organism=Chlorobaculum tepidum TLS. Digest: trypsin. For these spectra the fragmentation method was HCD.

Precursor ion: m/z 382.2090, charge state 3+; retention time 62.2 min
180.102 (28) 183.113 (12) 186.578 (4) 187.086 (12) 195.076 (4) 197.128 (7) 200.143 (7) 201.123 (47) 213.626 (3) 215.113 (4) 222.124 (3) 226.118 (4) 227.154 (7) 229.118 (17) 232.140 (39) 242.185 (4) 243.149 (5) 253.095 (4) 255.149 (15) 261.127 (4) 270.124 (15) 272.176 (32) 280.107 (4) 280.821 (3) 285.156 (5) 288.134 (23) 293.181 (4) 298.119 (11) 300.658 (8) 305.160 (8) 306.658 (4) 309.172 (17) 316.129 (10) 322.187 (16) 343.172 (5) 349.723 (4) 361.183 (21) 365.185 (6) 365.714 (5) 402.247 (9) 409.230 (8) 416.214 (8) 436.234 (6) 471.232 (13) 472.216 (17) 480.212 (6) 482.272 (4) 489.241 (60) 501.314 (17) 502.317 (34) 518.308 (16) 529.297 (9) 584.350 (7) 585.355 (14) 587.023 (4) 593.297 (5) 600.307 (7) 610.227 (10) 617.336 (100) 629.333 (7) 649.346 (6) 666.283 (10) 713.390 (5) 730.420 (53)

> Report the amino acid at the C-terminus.
Arginine, written R.

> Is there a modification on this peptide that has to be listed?
No, none.

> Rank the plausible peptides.
VEWIKQEGR, probability 99%

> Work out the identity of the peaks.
{"y2": 232.14, "y3": 361.18, "y4": 489.24, "y5": 617.34, "y5++": 309.17, "y6": 730.42, "y6++": 365.71, "b2": 229.12, "y2-NH3": 215.11, "y3-H2O": 343.17, "y4-H2O": 471.23, "y4-NH3": 472.22, "y5-NH3": 600.31, "y5-NH3++": 300.66, "y6-NH3": 713.39, "a2": 201.12, "internal-IK": 242.19, "internal-EW-CO": 288.13, "internal-EW-H2O": 298.12, "internal-EW": 316.13}

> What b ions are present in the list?
b2.

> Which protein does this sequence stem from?
Glutamate synthase, small subunit (gltD-2, Q8KFC5), residues 385 to 393.

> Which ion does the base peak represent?
m/z 617.336: y5, the last 5 residues (KQEGR), charge 1+.